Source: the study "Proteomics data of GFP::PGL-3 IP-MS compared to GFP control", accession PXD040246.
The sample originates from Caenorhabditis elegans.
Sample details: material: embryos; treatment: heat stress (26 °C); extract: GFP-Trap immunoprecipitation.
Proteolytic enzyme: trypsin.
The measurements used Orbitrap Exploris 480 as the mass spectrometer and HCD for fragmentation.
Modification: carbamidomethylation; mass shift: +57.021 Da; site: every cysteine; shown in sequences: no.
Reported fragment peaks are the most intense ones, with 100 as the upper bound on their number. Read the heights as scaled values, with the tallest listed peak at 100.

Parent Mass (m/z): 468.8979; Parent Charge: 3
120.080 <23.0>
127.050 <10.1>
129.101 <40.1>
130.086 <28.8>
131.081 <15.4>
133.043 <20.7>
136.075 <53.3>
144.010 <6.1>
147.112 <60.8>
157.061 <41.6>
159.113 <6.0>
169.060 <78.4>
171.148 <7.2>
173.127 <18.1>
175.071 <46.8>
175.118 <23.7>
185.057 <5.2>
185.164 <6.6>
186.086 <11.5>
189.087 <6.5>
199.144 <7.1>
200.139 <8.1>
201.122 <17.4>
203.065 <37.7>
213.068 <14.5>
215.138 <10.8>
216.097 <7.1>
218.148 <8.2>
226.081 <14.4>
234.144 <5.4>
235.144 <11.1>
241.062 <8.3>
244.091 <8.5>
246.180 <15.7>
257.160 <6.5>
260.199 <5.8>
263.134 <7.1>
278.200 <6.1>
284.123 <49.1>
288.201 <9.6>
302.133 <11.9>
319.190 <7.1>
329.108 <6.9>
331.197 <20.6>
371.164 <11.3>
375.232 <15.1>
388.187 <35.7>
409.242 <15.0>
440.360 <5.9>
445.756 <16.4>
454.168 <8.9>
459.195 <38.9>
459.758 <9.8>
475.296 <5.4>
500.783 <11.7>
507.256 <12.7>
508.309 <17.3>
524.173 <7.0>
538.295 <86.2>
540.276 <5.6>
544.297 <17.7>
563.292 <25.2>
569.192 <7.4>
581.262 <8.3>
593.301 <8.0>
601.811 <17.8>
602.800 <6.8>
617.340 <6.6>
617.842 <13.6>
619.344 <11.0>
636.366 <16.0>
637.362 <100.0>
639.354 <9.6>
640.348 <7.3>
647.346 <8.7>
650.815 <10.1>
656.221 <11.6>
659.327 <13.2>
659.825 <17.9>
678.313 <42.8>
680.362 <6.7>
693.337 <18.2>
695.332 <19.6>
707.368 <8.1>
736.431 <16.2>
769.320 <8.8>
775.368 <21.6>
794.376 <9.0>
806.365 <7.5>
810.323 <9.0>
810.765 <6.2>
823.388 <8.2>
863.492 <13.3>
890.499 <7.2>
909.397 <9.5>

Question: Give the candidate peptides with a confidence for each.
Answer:
#1 SDDSHNIQVYVK (99%)

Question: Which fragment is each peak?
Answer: y1-H2O at 129.101; y1-NH3 at 130.086; Y immonium at 136.075; y1 at 147.112; a2 at 175.071; b2-H2O at 185.057; b2 at 203.065; y2 at 246.180; y6++ at 375.232; y3 at 409.242; int(DSHN) at 454.168; y8++ at 500.783; y4 at 508.309; b5-H2O at 524.173; y9++ at 544.297; y10-NH3++ at 593.301; y10++ at 601.811; y5-NH3 at 619.344; y5 at 636.366; y11-NH3++ at 650.815; b6 at 656.221; y11++ at 659.327; y11++ iso1 at 659.825; b7 at 769.320; y7 at 863.492

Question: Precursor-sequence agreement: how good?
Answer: Using the theoretical m/z of 468.8966, one obtains an error of +2.7 ppm.